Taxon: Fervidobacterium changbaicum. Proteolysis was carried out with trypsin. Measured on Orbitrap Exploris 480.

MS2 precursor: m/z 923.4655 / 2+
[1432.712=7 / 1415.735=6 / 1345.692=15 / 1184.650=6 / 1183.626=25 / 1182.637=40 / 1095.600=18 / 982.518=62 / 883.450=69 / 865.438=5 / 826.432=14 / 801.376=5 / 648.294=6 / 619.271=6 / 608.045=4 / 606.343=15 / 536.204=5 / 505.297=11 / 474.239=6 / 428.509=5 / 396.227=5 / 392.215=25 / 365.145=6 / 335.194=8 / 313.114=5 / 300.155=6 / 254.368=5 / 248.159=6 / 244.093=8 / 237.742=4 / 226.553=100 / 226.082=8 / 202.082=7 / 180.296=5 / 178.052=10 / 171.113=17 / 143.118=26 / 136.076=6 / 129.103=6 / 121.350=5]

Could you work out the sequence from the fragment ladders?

The precursor at m/z 923.4655, charge 2+, has a neutral mass of 1844.916 Da.

y-ion series, C-terminus onward, starting at 19.018 (water plus a proton):
y2 248.159: +229.141 = a gap that could be K + T
y3 335.194: +87.035 = S
y4 392.215: +57.021 = G
y5 505.297: +113.082 = L/I
y6 606.343: +101.046 = T
y8 826.432: +220.089 = a gap that could be G + Y
y9 883.450: +57.018 = G
y10 982.518: +99.068 = V
y11 1095.600: +113.082 = L/I
y12 1182.637: +87.037 = S
y13 1345.692: +163.055 = Y
y14 1432.712: +87.020 = S
Delta mass, final y ion to intact peptide (MH+): 413.21 = a gap that this step does not resolve

b ions: N-terminus first, starting mass one proton (1.007):
b2 171.113: +170.106 = a gap that could be A + V, or G + L/I
b3 300.155: +129.042 = E

The complement of y 1432.712 lies 114.06 from b 300.155: N

So far the sequence reads <170.106>ENSYSLVG<220.089>TLGS<229.141>, with masses in place of the unread parts. L is written for L/I.

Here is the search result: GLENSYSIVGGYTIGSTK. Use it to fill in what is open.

GL weighs 170.106, for the gap of 170.106.
GY weighs 220.085, for the gap of 220.089.
TK weighs 229.143, for the gap of 229.141.
Calculated mass 1844.916 Da; observed 1844.916 Da.

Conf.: high, 99%
Annotation:
- y9, 883.450
- y10, 982.518
- y12, 1182.637
- a2, 143.118
- y4, 392.215
- y11, 1095.600
- b2, 171.113
- y13, 1345.692
- y6, 606.343
- y8, 826.432
- y5, 505.297
- y3, 335.194
- internal-EN, 244.093
- internal-EN-H2O, 226.082
- internal-NS, 202.082
- y14, 1432.712
- b3, 300.155
- y1-H2O, 129.103
- Imm-Y, 136.076
- internal-NSY, 365.145
- y2, 248.159
- y9-H2O, 865.438